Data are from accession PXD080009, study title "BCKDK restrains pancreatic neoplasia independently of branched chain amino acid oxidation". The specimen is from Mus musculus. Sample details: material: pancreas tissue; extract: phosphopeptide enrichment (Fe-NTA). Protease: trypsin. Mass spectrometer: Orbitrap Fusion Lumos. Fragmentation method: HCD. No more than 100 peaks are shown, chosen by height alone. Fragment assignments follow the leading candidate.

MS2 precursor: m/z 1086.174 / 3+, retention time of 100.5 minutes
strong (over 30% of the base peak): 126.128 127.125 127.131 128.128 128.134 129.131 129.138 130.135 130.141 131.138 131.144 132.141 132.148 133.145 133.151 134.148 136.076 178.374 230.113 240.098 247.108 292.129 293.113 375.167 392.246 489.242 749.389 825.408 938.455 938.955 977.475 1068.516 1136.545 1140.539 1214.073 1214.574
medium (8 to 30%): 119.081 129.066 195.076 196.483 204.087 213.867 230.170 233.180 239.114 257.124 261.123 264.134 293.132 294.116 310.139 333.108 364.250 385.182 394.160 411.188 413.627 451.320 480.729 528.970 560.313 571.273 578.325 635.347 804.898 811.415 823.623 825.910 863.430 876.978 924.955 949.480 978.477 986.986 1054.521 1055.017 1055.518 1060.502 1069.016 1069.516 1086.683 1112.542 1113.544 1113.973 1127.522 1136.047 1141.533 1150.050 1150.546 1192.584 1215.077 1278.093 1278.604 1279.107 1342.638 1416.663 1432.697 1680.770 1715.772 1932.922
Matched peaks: 126.13 reporter, 127.13 reporter, 127.13 reporter, 128.13 reporter, 128.13 reporter, 129.13 reporter, 129.14 reporter, 130.14 reporter, 130.14 reporter, 131.14 reporter, 131.14 reporter, 132.14 reporter, 132.15 reporter, 133.15 reporter, 133.15 reporter, 134.15 reporter, 136.08 immonium Y, 292.13 y_2-H2O+, 293.11 y_2-NH3+, 293.13 y_2-H2O+ isotope, 294.12 y_2-NH3+ isotope, 310.14 y_2+, 364.25 a_1+, 375.17 int(NYP), 385.18 int(QQQ), 392.25 b_1+, 394.16 y_3-NH3+, 411.19 y_3+, 560.31 b_2-H2O+, 578.33 b_2+, 635.35 b_3+, 749.39 b_4+, 825.41 b_11++, 825.91 b_11++ isotope, 863.43 b_5+, 938.46 b_13++, 938.96 b_13++ isotope, 949.48 a_6+, 977.48 b_6+, 978.48 b_6+ isotope, 986.99 b_14++, 1068.52 b_15++, 1069.02 b_15++ isotope, 1069.52 b_15++ 2nd isotope, 1112.54 a_7+, 1113.54 a_7+ isotope, 1140.54 b_7+, 1141.53 b_7+ isotope, 1150.05 b_16++, 1150.55 b_16++ isotope, 1214.07 b_17++, 1214.57 b_17++ isotope, 1215.08 b_17++ 2nd isotope, 1278.09 b_18++, 1278.60 b_18++ isotope, 1279.11 b_18++ 2nd isotope
Matches:
  (tmtpro)-SWGNNNYPQQRPEPYYQQQYTQY, 0.99
PTMs: a TMTpro tag on the N-terminus; Share of listed intensity explained: 69%; Bond coverage: 16 of 22; Termini: one end was not made by the enzyme; Order taken from the database: P8-R11, P12-E13, Q19-Y20, Q22-Y23